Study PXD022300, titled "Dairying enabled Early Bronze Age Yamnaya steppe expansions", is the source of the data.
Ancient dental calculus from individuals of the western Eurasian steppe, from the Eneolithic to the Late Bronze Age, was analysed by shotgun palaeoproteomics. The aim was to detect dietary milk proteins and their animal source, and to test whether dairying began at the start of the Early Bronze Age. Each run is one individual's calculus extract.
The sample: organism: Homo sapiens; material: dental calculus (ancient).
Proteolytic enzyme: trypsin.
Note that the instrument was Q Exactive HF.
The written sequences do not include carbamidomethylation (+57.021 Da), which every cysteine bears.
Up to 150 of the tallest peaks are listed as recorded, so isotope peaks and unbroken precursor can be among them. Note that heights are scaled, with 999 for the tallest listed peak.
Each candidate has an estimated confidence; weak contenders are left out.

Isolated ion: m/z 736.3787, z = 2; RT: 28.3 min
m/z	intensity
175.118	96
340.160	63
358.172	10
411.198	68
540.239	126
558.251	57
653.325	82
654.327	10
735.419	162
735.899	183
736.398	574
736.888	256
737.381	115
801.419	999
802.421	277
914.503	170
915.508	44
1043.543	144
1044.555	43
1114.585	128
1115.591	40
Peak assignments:
175.118,y1
801.419,y9
914.503,y10
1043.543,y11
1114.585,y12
358.172,b5
558.251,b7
340.160,b5-H2O
411.198,b6-H2O
540.239,b7-H2O
653.325,b8-H2O
654.327,b8-H2O isotope
802.421,y9 isotope
915.508,y10 isotope
1044.555,y11 isotope
1115.591,y12 isotope
Peptide: AGTGAAEIPSSAAAAAR
Probability correct: 0.90
Competing matches: none found
Mods: none; Precursor error: +0.1 ppm; Matched intensity: 65%; Measured neutral mass: 1470.743 Da